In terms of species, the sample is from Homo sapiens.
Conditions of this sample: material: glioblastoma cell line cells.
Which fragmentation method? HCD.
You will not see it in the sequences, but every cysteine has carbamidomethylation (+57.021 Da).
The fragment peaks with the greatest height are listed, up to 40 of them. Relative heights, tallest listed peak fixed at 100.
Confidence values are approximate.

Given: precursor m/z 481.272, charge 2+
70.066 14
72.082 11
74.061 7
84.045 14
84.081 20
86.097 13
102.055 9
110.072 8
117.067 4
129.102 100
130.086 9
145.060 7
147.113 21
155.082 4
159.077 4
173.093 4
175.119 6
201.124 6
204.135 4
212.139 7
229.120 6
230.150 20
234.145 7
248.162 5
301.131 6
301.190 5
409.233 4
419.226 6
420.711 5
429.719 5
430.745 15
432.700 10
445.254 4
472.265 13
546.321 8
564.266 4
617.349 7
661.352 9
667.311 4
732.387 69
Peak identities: 147.113 (y1 +K), 248.162 (y2 +T), 546.321 (y5 +INA), 661.352 (y6 +D), 732.387 (y7 +A), 430.745 (y8(2+) +K), 230.150 (b2 +TK), 301.190 (b3 +A), 129.102 (y1-H2O), 130.086 (y1-NH3), 212.139 (b2-H2O), 74.061 (a1), 472.265 (p-H2O(2+)), 155.082 (int AT-H2O), 173.093 (int AT), 201.124 (int DI-CO), 229.120 (int DI), 84.081 (imm K-NH3), 86.097 (imm L/I)
Possible identities:
  TKADINATK (prob. 0.99)
Molecular formula: C40H72N12O15 | Theoretical neutral mass: 960.5240 Da | Matched intensity: 70% | Protein match: Cerebellar degeneration-related protein 2-like (CDR2L, Q86X02) | Location: 450-458 | Species: Homo sapiens | Residues the ladder does not order: I5-A7